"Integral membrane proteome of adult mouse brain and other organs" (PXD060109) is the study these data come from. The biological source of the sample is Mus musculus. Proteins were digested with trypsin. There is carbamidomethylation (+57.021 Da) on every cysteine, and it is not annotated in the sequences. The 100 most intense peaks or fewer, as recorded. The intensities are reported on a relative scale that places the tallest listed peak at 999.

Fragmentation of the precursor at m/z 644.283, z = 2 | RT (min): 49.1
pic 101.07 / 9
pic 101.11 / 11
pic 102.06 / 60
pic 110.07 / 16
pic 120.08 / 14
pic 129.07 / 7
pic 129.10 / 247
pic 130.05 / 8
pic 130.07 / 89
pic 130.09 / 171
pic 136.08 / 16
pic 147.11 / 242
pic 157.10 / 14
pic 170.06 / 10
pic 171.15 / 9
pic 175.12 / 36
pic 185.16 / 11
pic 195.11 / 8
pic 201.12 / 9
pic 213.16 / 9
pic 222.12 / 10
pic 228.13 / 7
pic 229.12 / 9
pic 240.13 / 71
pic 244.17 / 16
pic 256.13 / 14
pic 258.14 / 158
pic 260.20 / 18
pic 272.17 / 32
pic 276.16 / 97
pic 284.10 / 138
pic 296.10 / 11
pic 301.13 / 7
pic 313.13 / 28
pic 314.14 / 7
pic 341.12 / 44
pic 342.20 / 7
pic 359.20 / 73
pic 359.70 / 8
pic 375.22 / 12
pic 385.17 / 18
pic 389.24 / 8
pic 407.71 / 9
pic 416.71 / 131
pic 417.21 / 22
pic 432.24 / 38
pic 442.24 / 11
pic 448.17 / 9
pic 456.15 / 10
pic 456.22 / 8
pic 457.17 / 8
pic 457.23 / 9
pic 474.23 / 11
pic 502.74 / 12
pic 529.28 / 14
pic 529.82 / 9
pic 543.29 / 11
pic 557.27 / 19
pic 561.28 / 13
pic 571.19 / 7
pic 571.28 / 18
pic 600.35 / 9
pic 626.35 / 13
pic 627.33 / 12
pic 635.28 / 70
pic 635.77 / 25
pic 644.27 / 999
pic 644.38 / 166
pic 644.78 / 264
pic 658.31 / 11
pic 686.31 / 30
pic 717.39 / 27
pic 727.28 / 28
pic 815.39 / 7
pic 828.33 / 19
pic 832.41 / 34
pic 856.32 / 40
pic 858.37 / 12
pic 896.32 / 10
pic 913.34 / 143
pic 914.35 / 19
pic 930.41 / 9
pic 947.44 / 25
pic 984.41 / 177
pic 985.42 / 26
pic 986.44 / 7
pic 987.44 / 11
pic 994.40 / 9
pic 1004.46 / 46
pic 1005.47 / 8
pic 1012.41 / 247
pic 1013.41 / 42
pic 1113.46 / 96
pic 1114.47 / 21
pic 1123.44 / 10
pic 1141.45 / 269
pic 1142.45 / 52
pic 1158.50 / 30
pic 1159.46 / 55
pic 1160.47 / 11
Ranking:
1. WN[Ammonia-loss]GDDREGVEK	70%
Precursor neutral mass: 1286.551 Da
Identified fragments:
mz,ion
1141.45,b10
129.10,y1-H2O
1012.41,b9
147.11,y1
984.41,a9
130.09,y1-NH3
258.14,y2-H2O
913.34,b8
284.10,b2
416.71,y7++
276.16,y2
1113.46,a10
359.20,y6++
635.28,p-H2O++
102.06,immonium E
1142.45,b10 iso1
1004.46,y9
341.12,b3
1013.41,b9 iso1
856.32,b7
432.24,y4
832.41,y7
313.13,a3
727.28,b6
717.39,y6
985.42,a9 iso1
635.77,p-H2O++ iso1
947.44,y8
417.21,y7++ iso1
1114.47,a10 iso1
914.35,b8 iso1
828.33,a7
157.10,internal-GV
561.28,y5
502.74,y9++
375.22,y3
442.24,internal-REGV
987.44,y9-NH3
101.11,immonium K
474.23,y8++
456.15,b4
896.32,b8-NH3
1123.44,b10-H2O
448.17,b8-H2O++
930.41,y8-NH3
229.12,internal-VE
407.71,y7-H2O++
994.40,b9-H2O
201.12,internal-VE-CO
359.70,y6++ iso1
1005.47,y9 iso1
815.39,y7-NH3